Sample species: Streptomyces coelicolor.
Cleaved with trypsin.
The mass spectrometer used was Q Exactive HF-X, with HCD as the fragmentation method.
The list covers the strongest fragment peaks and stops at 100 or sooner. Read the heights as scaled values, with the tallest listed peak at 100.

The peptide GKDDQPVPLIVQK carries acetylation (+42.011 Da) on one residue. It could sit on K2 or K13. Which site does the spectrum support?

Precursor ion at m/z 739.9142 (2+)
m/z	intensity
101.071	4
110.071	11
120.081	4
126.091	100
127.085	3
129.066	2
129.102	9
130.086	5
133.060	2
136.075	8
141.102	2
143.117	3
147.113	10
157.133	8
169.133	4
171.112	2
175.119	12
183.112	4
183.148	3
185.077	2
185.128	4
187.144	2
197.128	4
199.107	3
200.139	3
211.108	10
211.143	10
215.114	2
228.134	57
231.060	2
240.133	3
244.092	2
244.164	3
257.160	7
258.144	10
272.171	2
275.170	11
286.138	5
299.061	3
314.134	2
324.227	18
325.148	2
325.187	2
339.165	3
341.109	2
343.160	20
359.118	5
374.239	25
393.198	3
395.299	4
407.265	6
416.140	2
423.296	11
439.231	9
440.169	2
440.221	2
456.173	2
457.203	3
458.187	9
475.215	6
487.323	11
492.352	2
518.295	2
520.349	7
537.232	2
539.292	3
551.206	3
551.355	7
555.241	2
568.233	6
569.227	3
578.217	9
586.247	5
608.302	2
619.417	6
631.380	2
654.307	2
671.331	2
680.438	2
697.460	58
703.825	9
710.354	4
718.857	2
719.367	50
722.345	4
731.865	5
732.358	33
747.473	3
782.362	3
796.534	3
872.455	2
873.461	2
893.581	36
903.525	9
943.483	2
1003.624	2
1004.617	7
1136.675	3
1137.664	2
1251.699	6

The modification is assigned to K2: GK(+42.01)DDQPVPLIVQK. The observation of b2 at 228.134, y6 at 697.460 and y8 at 893.581 is consistent with K2 and inconsistent with K13.

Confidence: 99%
Peak identities: {"101.071": "imm(Q)", "126.091": "imm(K(ac)-NH3)", "129.102": "y1-H2O", "130.086": "y1-NH3", "143.117": "imm(K(ac))", "147.113": "y1", "200.139": "a2", "211.108": "b2-NH3", "228.134": "b2", "257.160": "y2-H2O", "258.144": "y2-NH3", "275.170": "y2", "324.227": "internal-PLI", "325.148": "b3-H2O", "325.187": "internal-QPV", "343.160": "b3", "359.118": "internal-DDQ", "374.239": "y3", "407.265": "internal-PVPL", "423.296": "internal-VPLI", "456.173": "internal-DDQP", "458.187": "b4", "487.323": "y4", "520.349": "internal-PVPLI", "551.355": "internal-PLIVQ", "568.233": "b5-H2O", "586.247": "b5", "619.417": "internal-PVPLIV", "680.438": "y6-NH3", "697.460": "y6", "782.362": "b7", "796.534": "y7", "893.581": "y8", "1004.617": "y9-NH3", "1136.675": "y10", "1251.699": "y11"}